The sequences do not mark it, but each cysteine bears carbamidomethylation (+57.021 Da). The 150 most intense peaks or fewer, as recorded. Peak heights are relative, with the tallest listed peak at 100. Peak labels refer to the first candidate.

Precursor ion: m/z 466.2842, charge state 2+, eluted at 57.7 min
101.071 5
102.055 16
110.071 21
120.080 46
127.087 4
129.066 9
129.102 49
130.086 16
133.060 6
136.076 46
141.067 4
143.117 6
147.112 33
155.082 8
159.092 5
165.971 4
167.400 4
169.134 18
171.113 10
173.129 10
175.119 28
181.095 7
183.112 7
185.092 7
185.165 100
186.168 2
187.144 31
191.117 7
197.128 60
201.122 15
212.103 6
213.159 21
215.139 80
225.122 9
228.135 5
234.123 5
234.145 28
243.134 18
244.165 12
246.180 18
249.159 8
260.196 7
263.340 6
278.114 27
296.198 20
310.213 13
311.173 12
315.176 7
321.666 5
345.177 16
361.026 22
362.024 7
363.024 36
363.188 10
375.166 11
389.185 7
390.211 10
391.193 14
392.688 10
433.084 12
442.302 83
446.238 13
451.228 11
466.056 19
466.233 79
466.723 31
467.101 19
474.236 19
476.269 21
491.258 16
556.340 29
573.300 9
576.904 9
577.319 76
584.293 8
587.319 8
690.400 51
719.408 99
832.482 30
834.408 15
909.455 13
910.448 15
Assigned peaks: y1+ +K (147.112), y2+ +V (246.180), y4+ +PV (442.302), y5+ +N (556.340), y6+ +Y (719.408), y7+ +L (832.482), b2+ +VL (213.159), b5+ +YNP (587.319), y1-H2O+ (129.102), y1-NH3+ (130.086), a2+ (185.165), internal-PVV (296.198), internal-NPV (311.173), internal-YNP (375.166), internal-YNPV (474.236), immonium Y (136.076), a2+ 13C (186.168)
Putative peptide: VLYNPVVK
Posterior probability: 0.99
Molecular formula: C45H74N10O11
Theoretical neutral mass: 930.5539 Da
Neutral mass: 930.554 Da
Stretches of unproven order: none
Looks chimeric with: EIITLESK (2+), giving y2+ (234.145), b2+ (243.134), y3+ (363.188), y4+ (476.269), y5+ (577.319), y6+ (690.400)

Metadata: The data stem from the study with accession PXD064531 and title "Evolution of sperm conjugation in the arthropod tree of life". Spermatostyles microdissected from seminal vesicles, sperm removed, solubilised in Laemmli buffer, separated by SDS-PAGE into 4 slices, in-gel trypsin digestion; nanoLC C18 90 min gradient on Orbitrap Fusion Lumos, data-dependent top-20 CID MS/MS. Digestion: trypsin. MS instrument: Orbitrap Fusion Lumos.